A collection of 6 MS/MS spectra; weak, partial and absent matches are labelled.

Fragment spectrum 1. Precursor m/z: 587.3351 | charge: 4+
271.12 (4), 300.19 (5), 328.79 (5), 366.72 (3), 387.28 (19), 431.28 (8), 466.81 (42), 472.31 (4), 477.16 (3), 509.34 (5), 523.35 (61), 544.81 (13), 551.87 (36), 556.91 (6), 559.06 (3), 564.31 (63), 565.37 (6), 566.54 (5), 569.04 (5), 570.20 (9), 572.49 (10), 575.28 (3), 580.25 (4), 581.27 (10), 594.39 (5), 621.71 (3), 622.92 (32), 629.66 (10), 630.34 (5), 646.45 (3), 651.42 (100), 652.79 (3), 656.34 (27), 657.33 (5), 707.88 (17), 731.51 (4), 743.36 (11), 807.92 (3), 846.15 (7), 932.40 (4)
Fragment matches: 656.34 y6 | 328.79 y6(2+) | 544.81 y7(2+) +K[+304.2071] | 594.39 y8(2+) +V | 622.92 y9(2+) +G | 651.42 y10(2+) +G | 707.88 y11(2+) +L | 743.36 y12(2+) +A | 807.92 y13(2+) +E | 366.72 b7(2+) | 431.28 b8(2+) +E | 932.40 b9 +A | 466.81 b9(2+) | 523.35 b10(2+) +L | 551.87 b11(2+) +G | 580.25 b12(2+) +G | 387.28 b12(3+) | 629.66 b13(2+) +V | 846.15 b14(2+) +K[+304.2071] | 564.31 b14(3+) | 657.33 y6 13C
Shortlist:
- HSHAGELEALGGVK[+304.2071]PAVLTR - very likely
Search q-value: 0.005

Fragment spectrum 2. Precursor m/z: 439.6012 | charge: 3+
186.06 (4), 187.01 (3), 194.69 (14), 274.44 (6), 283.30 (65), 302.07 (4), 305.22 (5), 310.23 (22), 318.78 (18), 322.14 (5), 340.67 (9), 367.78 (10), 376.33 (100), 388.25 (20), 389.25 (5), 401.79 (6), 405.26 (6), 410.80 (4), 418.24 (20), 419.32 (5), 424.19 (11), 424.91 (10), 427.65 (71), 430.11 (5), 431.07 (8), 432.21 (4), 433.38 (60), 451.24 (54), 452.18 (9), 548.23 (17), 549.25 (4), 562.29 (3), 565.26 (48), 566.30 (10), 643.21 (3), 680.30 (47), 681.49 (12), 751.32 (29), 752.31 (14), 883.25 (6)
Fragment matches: 451.24 y1 +K[+304.2071] | 680.30 y4 +SAA | 340.67 y4(2+) | 751.32 y5 +A | 376.33 y5(2+) | 418.24 b1 +[+304.2071]-I | 565.26 b2 +M[+15.9949] | 283.30 b2(2+) | 318.78 b3(2+) +A | 548.23 b2-NH3 | 424.19 b6-H2O(2+) | 419.32 b1 13C | 452.18 y1 13C | 549.25 b2-NH3 13C | 566.30 b2 13C | 681.49 y4 13C | 752.31 y5 13C
Shortlist:
- [+304.2071]-IM[+15.9949]ASAAK[+304.2071] at M+1 - very likely
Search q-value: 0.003

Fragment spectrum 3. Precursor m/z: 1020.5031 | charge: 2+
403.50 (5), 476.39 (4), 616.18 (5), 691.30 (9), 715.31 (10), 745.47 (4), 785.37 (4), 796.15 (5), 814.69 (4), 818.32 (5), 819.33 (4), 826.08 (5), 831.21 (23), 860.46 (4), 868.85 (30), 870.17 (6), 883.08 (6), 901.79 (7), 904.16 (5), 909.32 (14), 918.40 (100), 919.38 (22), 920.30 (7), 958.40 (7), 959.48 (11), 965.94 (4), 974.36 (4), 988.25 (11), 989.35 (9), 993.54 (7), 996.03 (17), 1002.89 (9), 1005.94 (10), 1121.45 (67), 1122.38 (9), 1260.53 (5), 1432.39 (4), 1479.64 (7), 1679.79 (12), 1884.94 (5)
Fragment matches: 919.38 y8 | 691.30 b4 | 993.54 b7 +QSS | 1121.45 b8 +Q | 1479.64 b11 +PTC[+57.0215] | 1679.79 b13 +TV | 920.30 y8 13C | 1122.38 b8 13C
Shortlist:
- [+304.2071]-VASEQSSQPTC[+57.0215]TVGVW - very likely
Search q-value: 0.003

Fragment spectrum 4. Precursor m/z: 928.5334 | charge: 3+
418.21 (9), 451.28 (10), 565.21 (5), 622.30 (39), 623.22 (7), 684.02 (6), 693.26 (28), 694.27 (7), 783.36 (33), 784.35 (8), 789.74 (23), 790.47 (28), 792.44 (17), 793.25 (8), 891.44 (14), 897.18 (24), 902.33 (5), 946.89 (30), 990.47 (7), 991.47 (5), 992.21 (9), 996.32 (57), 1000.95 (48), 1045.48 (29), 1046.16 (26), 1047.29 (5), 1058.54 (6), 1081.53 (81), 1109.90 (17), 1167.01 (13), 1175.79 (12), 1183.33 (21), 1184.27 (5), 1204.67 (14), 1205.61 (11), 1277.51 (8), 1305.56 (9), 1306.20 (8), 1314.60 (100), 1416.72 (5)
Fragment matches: 451.28 y1 +K[+304.2071] | 565.21 y2 +N | 622.30 y3 +G | 693.26 y4 +A | 792.44 y5 +V | 891.44 y6 +V | 990.47 y7 +V | 1204.67 y9 +TI | 1416.72 y11 +PD | 1000.95 y16(2+) | 1058.54 y17(2+) +D | 1183.33 y19(2+) +HL | 418.21 b1 +[+304.2071]-I | 783.36 b4 +HLD | 684.02 b9(2+) | 789.74 b11(2+) +PD | 897.18 b13(2+) +TI | 946.89 b14(2+) +V | 996.32 b15(2+) +V | 1045.48 b16(2+) +V | 1081.53 b17(2+) +A | 1109.90 b18(2+) +G | 1167.01 b19(2+) +N | 623.22 y3 13C | 694.27 y4 13C | 784.35 b4 13C | 793.25 y5 13C | 1205.61 y9 13C
Shortlist:
- [+304.2071]-IHLDC[+57.0215]PGRIPDTIVVVAGNK[+304.2071] at M+1 - near certain
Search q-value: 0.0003

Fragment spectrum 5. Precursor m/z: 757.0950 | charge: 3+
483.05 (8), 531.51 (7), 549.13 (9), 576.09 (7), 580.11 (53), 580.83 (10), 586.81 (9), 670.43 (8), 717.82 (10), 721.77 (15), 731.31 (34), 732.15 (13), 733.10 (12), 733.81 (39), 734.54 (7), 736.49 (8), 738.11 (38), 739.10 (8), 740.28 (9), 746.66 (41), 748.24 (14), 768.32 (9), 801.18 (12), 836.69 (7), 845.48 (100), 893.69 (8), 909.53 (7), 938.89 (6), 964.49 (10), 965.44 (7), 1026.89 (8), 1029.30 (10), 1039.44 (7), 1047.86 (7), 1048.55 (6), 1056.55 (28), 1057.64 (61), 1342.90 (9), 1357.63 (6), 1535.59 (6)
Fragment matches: 738.11 y4 | 586.81 y7(2+) +LHR[+28.0313] | 1342.90 y9 +GL | 549.13 b7(2+) | 580.11 y2 or b2 | 845.48 y12(2+) or b12(2+) | 739.10 y4 13C
Shortlist:
- [+304.2071]-C[+57.0215]DPHIGLLHR[+28.0313]GTEK[+304.2071] - long shot

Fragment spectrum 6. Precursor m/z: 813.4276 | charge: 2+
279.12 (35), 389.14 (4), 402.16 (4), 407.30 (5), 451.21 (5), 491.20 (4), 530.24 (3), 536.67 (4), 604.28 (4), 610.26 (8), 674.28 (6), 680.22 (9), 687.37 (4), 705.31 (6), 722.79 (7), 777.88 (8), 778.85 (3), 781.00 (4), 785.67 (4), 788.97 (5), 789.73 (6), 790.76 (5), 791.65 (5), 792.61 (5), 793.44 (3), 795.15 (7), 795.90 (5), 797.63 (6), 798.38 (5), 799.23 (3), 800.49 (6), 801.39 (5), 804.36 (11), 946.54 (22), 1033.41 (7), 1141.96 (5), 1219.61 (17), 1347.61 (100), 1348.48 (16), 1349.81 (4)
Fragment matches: 279.12 y2 +PY | 680.22 y6 | 491.20 b1 +[+304.2071]-W | 604.28 b2 +L | 705.31 b3 +T | 946.54 b5 +IQ | 1033.41 b6 +S | 1219.61 b8 +GE | 1347.61 b9 +Q | 389.14 y3-H2O | 687.37 b3-H2O | 800.49 b4-H2O | 804.36 parent-H2O(2+) | 1348.48 b9 13C
Shortlist:
- [+304.2071]-WLTIQSGEQPY - near certain
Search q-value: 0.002

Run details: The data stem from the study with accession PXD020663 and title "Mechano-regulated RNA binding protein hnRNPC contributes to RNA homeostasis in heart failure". The sample was taken from Homo sapiens. The digest was prepared with trypsin. MS2 spectra: CID, acquired on Orbitrap Fusion Lumos. Fragment tolerance: 0.5 m/z.